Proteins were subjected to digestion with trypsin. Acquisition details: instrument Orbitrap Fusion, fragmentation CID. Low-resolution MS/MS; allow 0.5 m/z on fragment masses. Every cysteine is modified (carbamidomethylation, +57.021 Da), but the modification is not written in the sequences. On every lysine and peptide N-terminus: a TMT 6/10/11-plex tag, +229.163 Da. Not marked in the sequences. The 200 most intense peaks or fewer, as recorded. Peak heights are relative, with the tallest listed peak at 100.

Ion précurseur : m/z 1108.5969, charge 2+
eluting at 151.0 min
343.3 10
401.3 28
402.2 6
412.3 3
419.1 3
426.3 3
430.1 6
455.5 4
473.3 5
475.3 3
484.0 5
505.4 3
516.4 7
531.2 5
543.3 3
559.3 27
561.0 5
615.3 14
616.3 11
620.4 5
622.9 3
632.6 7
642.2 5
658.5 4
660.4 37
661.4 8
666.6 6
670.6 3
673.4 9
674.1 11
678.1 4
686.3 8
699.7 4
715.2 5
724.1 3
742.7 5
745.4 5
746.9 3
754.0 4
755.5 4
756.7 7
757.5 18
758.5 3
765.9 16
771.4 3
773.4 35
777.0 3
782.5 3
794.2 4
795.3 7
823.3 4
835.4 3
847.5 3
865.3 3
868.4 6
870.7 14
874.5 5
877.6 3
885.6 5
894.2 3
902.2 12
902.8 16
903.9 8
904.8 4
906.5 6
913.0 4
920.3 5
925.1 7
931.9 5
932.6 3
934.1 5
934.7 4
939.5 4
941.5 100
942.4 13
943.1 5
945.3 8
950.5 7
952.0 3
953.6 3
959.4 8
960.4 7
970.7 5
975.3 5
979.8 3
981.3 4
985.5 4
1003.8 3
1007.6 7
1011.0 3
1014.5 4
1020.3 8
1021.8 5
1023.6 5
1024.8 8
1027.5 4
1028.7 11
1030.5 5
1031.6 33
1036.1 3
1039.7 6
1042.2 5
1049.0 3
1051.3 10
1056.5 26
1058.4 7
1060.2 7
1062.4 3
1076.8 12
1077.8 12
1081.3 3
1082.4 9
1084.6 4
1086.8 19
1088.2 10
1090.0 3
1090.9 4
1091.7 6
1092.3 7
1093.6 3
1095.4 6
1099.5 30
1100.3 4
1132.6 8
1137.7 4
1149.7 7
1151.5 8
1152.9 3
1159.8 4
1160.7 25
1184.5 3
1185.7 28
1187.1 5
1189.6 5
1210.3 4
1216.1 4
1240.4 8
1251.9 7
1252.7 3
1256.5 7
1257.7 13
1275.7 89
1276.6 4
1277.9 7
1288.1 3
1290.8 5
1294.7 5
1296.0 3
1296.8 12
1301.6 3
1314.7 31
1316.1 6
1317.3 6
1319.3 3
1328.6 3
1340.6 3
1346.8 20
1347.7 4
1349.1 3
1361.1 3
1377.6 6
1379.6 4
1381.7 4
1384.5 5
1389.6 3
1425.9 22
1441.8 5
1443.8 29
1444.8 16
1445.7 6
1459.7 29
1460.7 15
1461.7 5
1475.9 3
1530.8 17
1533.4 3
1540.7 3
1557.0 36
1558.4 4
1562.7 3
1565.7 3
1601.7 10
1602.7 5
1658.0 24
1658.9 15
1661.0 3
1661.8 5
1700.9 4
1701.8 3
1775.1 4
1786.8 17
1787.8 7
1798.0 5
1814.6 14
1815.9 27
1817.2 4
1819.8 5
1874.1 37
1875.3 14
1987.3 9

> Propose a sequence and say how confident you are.
- LSETIEEEDALAAVDLIR, secure, 99%

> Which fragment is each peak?
401.3 is y3 | 516.4 is y4 | 757.5 is y7 | 870.7 is y8 | 941.5 is y9 | 1185.7 is y11 | 1314.7 is y12 | 1443.8 is y13 | 1557.0 is y14 | 1658.0 is y15 | 1786.8 is y16 | 1874.1 is y17 | 343.3 is b1 | 559.3 is b3 | 660.4 is b4 | 773.4 is b5 | 1031.6 is b7 | 1160.7 is b8 | 1275.7 is b9 | 1346.8 is b10 | 1459.7 is b11 | 1530.8 is b12 | 1700.9 is b14 | 1815.9 is b15 | 1039.7 is y10-NH3 | 412.3 is b2-H2O | 755.5 is b5-H2O | 1257.7 is b9-H2O | 1328.6 is b10-H2O | 1441.8 is b11-H2O | 1798.0 is b15-H2O | 1132.6 is a8 | 1099.5 is precursor-H2O++ | 661.4 is b4 iso1 | 758.5 is y7 iso1 | 942.4 is y9 iso1 | 1276.6 is b9 iso1 | 1347.7 is b10 iso1 | 1444.8 is y13 iso1 | 1460.7 is b11 iso1 | 1658.9 is y15 iso1 | 1701.8 is b14 iso1 | 1787.8 is y16 iso1

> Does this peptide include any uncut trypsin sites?
It has none.

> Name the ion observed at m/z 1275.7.
That's b9 at m/z 1275.7, in other words the first 9 residues (LSETIEEED), charge 1+.

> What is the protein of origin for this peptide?
DNA helicase (PAPYR_5678, A0ABQ8ULA4), residues 673 to 690.